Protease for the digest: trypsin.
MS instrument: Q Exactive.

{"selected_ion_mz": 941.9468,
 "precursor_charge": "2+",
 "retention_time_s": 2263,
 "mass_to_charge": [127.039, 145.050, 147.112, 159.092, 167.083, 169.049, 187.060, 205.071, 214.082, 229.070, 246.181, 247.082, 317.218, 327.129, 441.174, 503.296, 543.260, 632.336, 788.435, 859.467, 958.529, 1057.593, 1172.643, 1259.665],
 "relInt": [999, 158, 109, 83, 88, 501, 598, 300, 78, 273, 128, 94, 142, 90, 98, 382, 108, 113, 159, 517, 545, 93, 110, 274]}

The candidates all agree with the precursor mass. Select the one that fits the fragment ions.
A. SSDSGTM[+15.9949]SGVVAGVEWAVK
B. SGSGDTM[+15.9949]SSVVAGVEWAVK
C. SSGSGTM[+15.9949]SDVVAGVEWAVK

Answer: C
For the b and y ions, the match counts are 9 for A, 9 for B and 11 for C.

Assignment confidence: high, 99%
Ions assigned:
147.112  y1
246.181  y2
317.218  y3
503.296  y4
632.336  y5
788.435  y7
859.467  y8
958.529  y9
1057.593  y10
1172.643  y11
1259.665  y12
214.082  b3-H2O
159.092  immonium W